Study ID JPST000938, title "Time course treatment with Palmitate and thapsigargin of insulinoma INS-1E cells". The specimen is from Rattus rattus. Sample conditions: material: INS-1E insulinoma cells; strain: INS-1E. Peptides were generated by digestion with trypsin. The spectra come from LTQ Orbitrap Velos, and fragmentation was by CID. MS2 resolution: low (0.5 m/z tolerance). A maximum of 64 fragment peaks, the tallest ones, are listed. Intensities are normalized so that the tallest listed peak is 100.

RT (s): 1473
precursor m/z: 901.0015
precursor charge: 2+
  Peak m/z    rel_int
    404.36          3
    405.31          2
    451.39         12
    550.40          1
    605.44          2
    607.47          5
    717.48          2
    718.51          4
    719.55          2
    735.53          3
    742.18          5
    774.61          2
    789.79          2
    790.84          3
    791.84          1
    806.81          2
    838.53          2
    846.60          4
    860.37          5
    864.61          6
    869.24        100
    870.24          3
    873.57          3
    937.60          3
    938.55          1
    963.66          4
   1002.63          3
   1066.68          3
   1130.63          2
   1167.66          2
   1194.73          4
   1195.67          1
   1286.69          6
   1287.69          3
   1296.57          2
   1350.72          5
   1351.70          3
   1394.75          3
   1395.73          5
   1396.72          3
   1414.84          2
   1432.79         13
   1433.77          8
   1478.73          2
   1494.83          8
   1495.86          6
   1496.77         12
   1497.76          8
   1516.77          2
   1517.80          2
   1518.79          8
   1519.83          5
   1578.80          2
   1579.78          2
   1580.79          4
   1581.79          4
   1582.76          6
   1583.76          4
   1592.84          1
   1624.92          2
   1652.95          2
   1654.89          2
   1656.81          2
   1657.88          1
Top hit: [Acetyl]-M[Oxidation]ESK[iTRAQ8plex]VEQGVK[iTRAQ8plex]
Reliability: 99%
Elemental formula: C63[13C]14H133N19[15N]2O25S; Mass error: -1.6 ppm; Intensity explained: 22%; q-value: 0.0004; From protein: Protein BEX2 (Bex2, Q3MKQ1); Residues whose order the peaks leave open: M1-E2, S3-K4
Labelled peaks: y1 (451.39), y2 (550.40), y3 (607.47), y4 (735.53), y5 (864.61), y6 (963.66), y8^2 (742.18), b4 (838.53), b5 (937.60), b6 (1066.68), b7 (1194.73), b9 (1350.72), y4-H2O (717.48), y4-NH3 (718.51), y5-H2O (846.60), y4-NH3 isotope (719.55), b5 isotope (938.55), b7 isotope (1195.67), b9 isotope (1351.70)